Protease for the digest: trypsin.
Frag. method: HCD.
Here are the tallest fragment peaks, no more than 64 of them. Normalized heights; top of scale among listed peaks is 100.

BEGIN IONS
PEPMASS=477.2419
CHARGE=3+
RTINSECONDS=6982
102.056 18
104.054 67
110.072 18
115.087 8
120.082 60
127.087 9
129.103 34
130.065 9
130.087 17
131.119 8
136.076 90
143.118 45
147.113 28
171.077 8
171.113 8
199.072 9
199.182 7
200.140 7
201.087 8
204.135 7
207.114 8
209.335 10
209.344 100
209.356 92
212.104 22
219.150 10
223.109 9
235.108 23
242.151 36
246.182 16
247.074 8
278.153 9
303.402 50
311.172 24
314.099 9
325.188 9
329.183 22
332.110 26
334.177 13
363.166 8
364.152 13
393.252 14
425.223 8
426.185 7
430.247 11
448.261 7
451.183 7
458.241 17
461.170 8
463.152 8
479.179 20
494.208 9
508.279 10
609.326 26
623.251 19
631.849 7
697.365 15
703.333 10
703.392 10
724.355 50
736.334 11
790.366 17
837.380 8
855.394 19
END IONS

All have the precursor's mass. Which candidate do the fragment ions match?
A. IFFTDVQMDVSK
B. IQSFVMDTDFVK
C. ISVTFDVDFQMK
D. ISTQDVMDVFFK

B, peptide IQSFVMDTDFVK. Counting the matched b and y ions gives 1 for A, 9 for B, 2 for C and 1 for D.

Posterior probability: 99%
Peaks accounted for:
| m/z | ion |
|---|---|
| 104.054 | imm M |
| 120.082 | imm F |
| 129.103 | y1-H2O+ |
| 130.087 | y1-NH3+ |
| 147.113 | y1+ |
| 242.151 | b2+ |
| 246.182 | y2+ |
| 311.172 | b3-H2O+ |
| 314.099 | internal DTD-H2O |
| 329.183 | b3+ |
| 332.110 | internal DTD |
| 334.177 | internal SFV |
| 363.166 | internal QSF |
| 364.152 | internal TDF |
| 393.252 | y3+ |
| 458.241 | b4-H2O+ |
| 463.152 | internal MDTD |
| 479.179 | internal DTDF |
| 508.279 | y4+ |
| 609.326 | y5+ |
| 724.355 | y6+ |
| 837.380 | y7-H2O+ |
| 855.394 | y7+ |